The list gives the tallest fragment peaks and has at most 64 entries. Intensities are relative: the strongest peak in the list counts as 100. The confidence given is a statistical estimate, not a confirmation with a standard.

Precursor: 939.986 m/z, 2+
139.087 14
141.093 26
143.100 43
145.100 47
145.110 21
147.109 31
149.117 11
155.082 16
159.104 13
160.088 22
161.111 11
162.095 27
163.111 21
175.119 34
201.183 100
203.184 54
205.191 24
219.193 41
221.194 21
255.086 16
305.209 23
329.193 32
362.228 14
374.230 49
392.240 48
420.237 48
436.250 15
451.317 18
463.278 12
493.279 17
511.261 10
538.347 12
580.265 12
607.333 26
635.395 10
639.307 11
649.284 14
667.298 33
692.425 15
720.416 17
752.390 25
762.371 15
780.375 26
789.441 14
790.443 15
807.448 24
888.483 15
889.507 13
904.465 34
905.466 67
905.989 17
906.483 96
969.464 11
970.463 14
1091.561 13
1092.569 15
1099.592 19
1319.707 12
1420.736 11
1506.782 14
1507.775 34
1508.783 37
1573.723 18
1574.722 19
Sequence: (itraq8)-DC(cam)SLPYATESK(itraq8)
Confidence: 0.99
Mods: an iTRAQ 8-plex tag on the N-terminus, carbamidomethylation on C2 and an iTRAQ 8-plex tag on K11
Monoisotopic mass: 1877.9654 Da
Intensity explained: 19%
From protein: Fibulin-1 (FBLN1, P23142)
Precursor neutral mass: 1877.957 Da
Order taken from the database: P5-E9
Identified fragments: 305.209 whole tag; 392.240 a1; 420.237 b1; 451.317 y1; 538.347 y2; 580.265 b2; 639.307 a3; 649.284 b3-H2O; 667.298 b3; 752.390 a4; 762.371 b4-H2O; 780.375 b4; 1099.592 y7

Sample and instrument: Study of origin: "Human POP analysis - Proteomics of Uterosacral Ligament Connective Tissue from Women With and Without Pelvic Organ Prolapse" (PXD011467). Sample origin: Homo sapiens. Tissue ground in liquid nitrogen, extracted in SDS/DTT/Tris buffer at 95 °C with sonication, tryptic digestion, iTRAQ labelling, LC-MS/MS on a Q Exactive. Sample details: material: uterosacral ligament connective tissue. Proteins were cut into peptides with trypsin. The instrument used was Q Exactive.